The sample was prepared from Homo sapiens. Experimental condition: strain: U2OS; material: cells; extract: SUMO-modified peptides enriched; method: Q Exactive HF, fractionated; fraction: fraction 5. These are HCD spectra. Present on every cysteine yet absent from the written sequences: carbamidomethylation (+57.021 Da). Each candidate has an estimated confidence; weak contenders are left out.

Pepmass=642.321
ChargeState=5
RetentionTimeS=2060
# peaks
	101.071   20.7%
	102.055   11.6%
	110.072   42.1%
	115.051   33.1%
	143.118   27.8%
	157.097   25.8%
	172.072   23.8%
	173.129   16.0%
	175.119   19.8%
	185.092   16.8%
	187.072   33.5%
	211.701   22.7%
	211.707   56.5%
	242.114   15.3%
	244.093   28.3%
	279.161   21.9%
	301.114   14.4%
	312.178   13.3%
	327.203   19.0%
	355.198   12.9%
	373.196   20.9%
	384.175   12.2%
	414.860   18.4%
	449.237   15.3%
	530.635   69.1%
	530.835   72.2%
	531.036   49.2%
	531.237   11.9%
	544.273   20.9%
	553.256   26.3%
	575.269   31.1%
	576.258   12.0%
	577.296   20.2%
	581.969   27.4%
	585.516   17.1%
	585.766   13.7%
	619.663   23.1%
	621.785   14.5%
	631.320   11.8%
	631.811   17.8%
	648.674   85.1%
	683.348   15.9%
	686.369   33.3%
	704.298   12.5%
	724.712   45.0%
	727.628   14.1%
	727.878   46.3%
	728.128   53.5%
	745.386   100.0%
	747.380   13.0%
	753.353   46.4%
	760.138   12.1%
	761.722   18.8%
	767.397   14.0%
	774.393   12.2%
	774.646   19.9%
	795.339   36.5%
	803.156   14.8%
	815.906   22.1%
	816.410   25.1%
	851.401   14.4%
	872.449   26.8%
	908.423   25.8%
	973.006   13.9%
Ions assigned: 101.07 imm(Q), 102.06 imm(E), 110.07 imm(H), 115.05 b2, 157.10 int(GV), 172.07 b3, 175.12 y1, 187.07 int(GE), 244.09 int(QD), 301.11 b4, 312.18 y2, 373.20 y6^2, 449.24 y3, 544.27 y13^3, 576.26 b13^2, 577.30 y4, 581.97 y14^3, 619.66 y15^3, 648.67 y16^3, 683.35 y11^2, 686.37 y17^3, 724.71 y18^3, 745.39 y6, 747.38 y12^2, 767.40 y19^3, 795.34 b10, 815.91 y13^2, 816.41 y13^2 isotope, 872.45 y14^2, 908.42 b11
Proposed peptides:
1. GGGEGGSHGVIQDLSILHQHVQQQPAQHHR - highly likely
Modifications: none | Molecular formula: C135H211N49O43 | Matched intensity: 50% | Bonds covered: 18 of 29 | From protein: Zinc finger protein 281 (ZNF281, Q9Y2X9)